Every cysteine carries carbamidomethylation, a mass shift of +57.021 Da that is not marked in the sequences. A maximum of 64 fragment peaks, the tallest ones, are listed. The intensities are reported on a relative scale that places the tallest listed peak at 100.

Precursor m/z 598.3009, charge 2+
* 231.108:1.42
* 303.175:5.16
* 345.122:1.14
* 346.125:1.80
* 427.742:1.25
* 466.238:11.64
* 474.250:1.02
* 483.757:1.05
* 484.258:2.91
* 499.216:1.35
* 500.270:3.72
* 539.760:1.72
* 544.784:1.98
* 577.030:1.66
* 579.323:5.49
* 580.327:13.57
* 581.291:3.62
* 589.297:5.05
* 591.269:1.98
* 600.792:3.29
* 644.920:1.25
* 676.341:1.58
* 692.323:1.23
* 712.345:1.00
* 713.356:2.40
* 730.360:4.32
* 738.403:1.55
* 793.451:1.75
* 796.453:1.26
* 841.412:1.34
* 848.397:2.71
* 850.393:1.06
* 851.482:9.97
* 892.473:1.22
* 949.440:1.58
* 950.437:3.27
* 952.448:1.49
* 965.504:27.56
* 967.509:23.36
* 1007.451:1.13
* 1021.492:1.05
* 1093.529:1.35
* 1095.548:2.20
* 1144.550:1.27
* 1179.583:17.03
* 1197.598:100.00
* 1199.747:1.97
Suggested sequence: TEDGK[hydroxyisobutyryl]IYQR (90%)
Chemical formula: C51H82N14O19; Intensity explained: 24%; Bonds covered: 7 of 8; Protein match: Succinate dehydrogenase [ubiquinone] flavoprotein subunit, mitochondrial (Sdha, Q8K2B3); Organism: Mus musculus; Neutral mass: 1194.587 Da
Fragment annotation: 303.175 -> y2, 346.125 -> b3, 466.238 -> y3, 474.250 -> y7-H2O^2+, 500.270 -> DGK[hydroxyisobutyryl]I internal, 579.323 -> y4, 589.297 -> p-H2O^2+, 712.345 -> b6-H2O, 730.360 -> b6, 793.451 -> y5, 965.504 -> y7, 1021.492 -> b8

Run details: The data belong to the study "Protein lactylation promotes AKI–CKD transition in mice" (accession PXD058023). The specimen is from Mus musculus. Sample details: material: kidney. Protein cleavage by trypsin. What were the spectra measured on? timsTOF Pro. Fragment m/z values are singly charged equivalents where a charge could be assigned, and as recorded otherwise.